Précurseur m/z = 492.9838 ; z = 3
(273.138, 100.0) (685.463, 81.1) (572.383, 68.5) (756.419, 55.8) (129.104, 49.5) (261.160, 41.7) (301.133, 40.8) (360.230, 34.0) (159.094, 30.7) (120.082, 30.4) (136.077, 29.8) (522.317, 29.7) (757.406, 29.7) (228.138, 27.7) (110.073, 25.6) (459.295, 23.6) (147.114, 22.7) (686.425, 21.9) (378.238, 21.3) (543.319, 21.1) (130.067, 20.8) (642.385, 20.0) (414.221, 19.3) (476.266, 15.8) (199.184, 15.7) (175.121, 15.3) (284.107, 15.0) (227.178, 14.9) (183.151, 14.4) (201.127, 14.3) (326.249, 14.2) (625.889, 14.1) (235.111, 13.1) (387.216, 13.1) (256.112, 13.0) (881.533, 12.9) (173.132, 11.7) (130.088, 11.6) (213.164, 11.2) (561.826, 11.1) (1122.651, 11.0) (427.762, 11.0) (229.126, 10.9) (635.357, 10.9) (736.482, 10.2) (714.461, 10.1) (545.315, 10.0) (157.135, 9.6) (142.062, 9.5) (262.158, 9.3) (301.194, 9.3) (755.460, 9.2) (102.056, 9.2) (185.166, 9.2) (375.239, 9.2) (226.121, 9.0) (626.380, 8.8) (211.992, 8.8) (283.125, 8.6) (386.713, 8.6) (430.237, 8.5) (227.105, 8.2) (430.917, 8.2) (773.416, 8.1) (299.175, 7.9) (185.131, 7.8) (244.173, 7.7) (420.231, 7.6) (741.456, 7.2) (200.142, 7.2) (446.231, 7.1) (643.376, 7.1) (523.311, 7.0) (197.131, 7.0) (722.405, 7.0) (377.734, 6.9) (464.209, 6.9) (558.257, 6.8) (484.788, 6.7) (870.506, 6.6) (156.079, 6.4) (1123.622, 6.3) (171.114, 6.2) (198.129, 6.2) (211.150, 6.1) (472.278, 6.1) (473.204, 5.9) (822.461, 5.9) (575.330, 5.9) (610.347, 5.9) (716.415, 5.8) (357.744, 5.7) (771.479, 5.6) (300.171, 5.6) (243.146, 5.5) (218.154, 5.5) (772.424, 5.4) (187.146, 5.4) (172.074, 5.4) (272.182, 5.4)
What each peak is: [(147.114, "y1"), (244.173, "y2"), (301.194, "y3"), (430.237, "y4"), (543.319, "y5"), (642.385, "y6"), (741.456, "y7"), (484.788, "y9^2+"), (1122.651, "y11"), (561.826, "y11^2+"), (625.889, "y12^2+"), (227.178, "b2"), (736.482, "b7"), (129.104, "y1-H2O"), (130.088, "y1-NH3"), (218.154, "b4-NH3^2+"), (360.230, "b7-NH3^2+"), (459.295, "b9-NH3^2+"), (199.184, "a2"), (102.056, "Imm-E")]
ID: LLKPGLNVVLEGPK - 0.99
Mods: none | Molecular formula: C69H121N17O18 | Calculated mass: 1475.9076 Da | Matched intensity: 20% | Bonds covered: 10 of 13 | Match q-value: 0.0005 | Source protein: Probable rRNA-processing protein EBP2 (EBNA1BP2, Q99848) | Protein positions: 31-44

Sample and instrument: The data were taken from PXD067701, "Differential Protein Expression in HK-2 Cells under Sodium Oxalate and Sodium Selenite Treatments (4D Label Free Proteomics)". Organism: Homo sapiens. Conditions of this sample: strain: HK-2; material: cells. Digestion: trypsin. Instrument and fragmentation method: Q Exactive, HCD.